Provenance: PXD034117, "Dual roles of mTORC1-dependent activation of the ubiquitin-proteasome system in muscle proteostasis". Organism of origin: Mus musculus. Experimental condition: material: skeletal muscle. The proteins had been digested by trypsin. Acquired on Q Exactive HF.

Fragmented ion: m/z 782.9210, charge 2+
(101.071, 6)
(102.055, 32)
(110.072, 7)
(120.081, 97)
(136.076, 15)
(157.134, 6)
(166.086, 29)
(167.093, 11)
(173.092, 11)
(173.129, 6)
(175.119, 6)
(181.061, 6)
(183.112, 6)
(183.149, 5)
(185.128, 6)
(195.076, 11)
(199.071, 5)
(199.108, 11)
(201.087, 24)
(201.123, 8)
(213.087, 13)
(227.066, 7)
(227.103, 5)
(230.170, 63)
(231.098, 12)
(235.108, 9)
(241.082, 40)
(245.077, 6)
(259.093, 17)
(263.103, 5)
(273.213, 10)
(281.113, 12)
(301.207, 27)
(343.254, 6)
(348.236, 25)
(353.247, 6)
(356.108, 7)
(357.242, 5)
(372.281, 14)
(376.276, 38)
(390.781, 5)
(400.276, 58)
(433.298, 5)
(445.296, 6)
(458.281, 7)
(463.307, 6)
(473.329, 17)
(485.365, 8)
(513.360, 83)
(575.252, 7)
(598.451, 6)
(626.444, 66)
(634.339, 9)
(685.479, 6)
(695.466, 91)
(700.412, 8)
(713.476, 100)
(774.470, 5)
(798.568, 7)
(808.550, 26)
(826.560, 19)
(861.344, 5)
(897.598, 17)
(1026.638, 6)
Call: [TMT6plex]-AVLLSLAEEEDF (confidence 99%)
PTMs: a TMT 6/10/11-plex tag on the N-terminus; Formula: C68[13C]4H114N13[15N]O24; Calculated monoisotopic mass: 1563.8235 Da; Intensity explained: 77%; Bond coverage: 10 of 11; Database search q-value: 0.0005; Protein: Phosphorylase b kinase gamma catalytic chain, skeletal muscle/heart isoform (Phkg1, P07934); Location: 377-388; Measured neutral mass: 1563.827 Da; Order taken from the database: none
Ions assigned:
b5+ 713.476
imm(F) 120.081
b5-H2O+ 695.466
b3+ 513.360
b4+ 626.444
whole tag 230.170
b2+ 400.276
internal-EE-H2O 241.082
imm(E) 102.055
y1+ 166.086
b1+ 301.207
b6-H2O+ 808.550
internal-AE 201.087
b6+ 826.560
b7+ 897.598
internal-EE 259.093
a2+ 372.281
y2+ 281.113
internal-EE-CO 231.098
internal-AE-CO 173.092
a1+ 273.213
internal-LS 201.123
a3+ 485.365
internal-ED-H2O 227.066
a6+ 798.568
a4+ 598.451
internal-LS-CO 173.129
internal-LA-CO 157.134
a5+ 685.479
internal-ED 245.077
b8+ 1026.638
internal-LS-H2O 183.112
internal-LA 185.128
y2-H2O+ 263.103